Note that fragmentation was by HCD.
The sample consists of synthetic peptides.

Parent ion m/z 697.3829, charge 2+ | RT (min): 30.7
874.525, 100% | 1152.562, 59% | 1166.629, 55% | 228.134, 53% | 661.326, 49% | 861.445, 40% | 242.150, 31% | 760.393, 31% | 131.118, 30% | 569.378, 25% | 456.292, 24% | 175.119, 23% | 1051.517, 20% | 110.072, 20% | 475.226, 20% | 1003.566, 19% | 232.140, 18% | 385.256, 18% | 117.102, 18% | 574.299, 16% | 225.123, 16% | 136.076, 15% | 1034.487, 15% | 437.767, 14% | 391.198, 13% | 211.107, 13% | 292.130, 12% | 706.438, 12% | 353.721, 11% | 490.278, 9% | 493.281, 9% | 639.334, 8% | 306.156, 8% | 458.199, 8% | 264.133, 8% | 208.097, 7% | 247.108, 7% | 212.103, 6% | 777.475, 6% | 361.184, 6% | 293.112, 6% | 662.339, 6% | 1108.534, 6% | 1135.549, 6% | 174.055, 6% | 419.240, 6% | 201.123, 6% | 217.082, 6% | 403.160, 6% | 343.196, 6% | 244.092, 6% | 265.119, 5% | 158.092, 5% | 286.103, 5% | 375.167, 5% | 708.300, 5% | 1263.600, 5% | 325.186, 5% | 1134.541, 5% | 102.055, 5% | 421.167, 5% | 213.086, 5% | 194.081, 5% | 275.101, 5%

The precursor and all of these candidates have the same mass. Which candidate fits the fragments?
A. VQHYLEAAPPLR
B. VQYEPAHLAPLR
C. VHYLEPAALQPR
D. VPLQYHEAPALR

Choice B (VQYEPAHLAPLR).

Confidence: very strong
Explained peaks: immonium E (102.06), immonium H (110.07), immonium Y (136.08), y1-17 (158.09), y1 (175.12), b2-17 (211.11), b2 (228.13), int(QY-28) (264.13), int(YE-28) (265.12), int(YE-18) (275.10), int(QY) (292.13), int(YE) (293.11), int(PAH) (306.16), y6^2 (353.72), y3 (385.26), b3 (391.20), int(PAHL) (419.24), y8^2 (437.77), y4 (456.29), int(PAHLA) (490.28), y9-18^2 (493.28), y5 (569.38), y11-17^2 (639.33), y6 (706.44), y7 (777.48), y8 (874.53), y9 (1003.57), y10 (1166.63)